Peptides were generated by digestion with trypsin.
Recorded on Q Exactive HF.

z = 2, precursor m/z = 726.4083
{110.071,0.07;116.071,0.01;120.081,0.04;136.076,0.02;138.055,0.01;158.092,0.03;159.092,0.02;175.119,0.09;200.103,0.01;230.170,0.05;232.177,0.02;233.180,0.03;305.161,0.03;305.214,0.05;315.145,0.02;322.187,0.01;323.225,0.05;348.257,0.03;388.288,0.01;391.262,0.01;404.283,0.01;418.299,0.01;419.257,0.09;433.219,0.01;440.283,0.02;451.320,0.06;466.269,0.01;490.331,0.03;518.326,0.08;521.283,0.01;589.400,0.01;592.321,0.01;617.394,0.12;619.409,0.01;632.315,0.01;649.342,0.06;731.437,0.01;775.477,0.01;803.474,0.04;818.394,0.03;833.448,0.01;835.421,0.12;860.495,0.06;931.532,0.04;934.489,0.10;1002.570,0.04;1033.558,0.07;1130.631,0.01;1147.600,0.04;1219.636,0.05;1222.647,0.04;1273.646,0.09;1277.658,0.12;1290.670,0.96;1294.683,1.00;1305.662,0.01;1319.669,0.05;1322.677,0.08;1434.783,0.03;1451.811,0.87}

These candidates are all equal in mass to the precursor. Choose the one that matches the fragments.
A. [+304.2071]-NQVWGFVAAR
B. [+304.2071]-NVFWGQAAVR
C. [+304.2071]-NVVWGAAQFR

Choice C, [+304.2071]-NVVWGAAQFR. Matches among the b and y ions: 3 for A, 5 for B and 16 for C.

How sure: 99%
Assigned peaks:
175.119: y1
322.187: y2
521.283: y4
592.321: y5
649.342: y6
835.421: y7
934.489: y8
1033.558: y9
419.257: b1
518.326: b2
617.394: b3
803.474: b4
860.495: b5
931.532: b6
1002.570: b7
1130.631: b8
158.092: y1-NH3
305.161: y2-NH3
433.219: y3-NH3
632.315: y6-NH3
818.394: y7-NH3
391.262: a1
490.331: a2
589.400: a3
775.477: a4
1451.811: precursor
200.103: int GAA
315.145: int WGA
120.081: immonium F
159.092: immonium W
305.214: whole tag